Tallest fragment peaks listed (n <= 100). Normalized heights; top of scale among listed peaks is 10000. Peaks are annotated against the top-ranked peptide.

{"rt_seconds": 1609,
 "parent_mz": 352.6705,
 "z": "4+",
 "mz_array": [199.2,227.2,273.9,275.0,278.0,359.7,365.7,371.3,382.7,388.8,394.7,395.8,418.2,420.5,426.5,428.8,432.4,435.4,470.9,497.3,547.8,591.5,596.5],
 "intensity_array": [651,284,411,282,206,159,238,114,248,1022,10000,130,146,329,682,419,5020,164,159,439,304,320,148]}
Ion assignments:
y7++ 428.8
y8++ +H 497.3
y9++ +T 547.8
y10++ +S 591.5
y10+++ 394.7
y11+++ +I 432.4
b2 +II 227.2
y10-H2O+++ 388.8
a2 199.2
Candidate: IISTHDADHNER (0.99)
Modifications: none
Chemical formula: C57H90N20O22
Monoisotopic mass: 1406.6539 Da
Error: -0.7 ppm
Intensity explained: 84%
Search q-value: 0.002
Taxon: Bdellovibrio bacteriovorus
Residues whose order the peaks leave open: D6-R12

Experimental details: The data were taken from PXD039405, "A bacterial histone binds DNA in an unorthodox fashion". Conditions of this sample: organism: Bdellovibrio bacteriovorus; material: cells; extract: sucrose gradient top fraction (soluble cytosolic proteins); method: LTQ Orbitrap Velos, CID, 120 min stepped gradient. Digestion enzyme: trypsin. The peptide ions were fragmented by CID. Fragment m/z values are accurate only to about 0.5.